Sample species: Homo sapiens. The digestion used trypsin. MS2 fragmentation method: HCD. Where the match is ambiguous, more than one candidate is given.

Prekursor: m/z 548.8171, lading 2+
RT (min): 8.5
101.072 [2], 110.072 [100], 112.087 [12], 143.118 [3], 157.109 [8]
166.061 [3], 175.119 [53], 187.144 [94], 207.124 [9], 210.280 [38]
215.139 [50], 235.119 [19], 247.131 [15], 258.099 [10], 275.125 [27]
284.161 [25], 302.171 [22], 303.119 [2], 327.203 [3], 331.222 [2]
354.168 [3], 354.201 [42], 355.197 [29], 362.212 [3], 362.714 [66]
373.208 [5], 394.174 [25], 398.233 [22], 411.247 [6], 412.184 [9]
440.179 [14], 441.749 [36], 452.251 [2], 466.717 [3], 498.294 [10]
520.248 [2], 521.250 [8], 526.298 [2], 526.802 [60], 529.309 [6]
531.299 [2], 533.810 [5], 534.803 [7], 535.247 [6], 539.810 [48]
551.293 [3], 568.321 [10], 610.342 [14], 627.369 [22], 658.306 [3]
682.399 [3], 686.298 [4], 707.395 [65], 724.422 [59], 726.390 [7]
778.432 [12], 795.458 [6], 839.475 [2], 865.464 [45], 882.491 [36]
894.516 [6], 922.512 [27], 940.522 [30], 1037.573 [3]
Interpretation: TLSAPPAQRR (confidence 99%)
PTMs: none
Mass error: +4.3 ppm
Share of listed intensity explained: 64%
From protein: Prickle planar cell polarity protein 3 (PRICKLE3, O43900)
Measured neutral mass: 1095.620 Da
Interpreted peaks: 101.072 [Imm-Q] | 112.087 [Imm-R-NH3] | 157.109 [y1-H2O] | 175.119 [y1] | 187.144 [a2] | 215.139 [b2] | 284.161 [b3-H2O] | 302.171 [b3] | 331.222 [y2] | 354.201 [y6-NH3++] | 355.197 [b4-H2O] | 362.714 [y6++] | 373.208 [b4] | 398.233 [y7++] | 441.749 [y8++] | 452.251 [b5-H2O] | 498.294 [y9++] | 539.810 [prec-H2O++] | 610.342 [y5-NH3] | 627.369 [y5] | 707.395 [y6-NH3] | 724.422 [y6] | 778.432 [y7-NH3] | 795.458 [y7] | 865.464 [y8-NH3] | 882.491 [y8] | 894.516 [a9] | 922.512 [b9]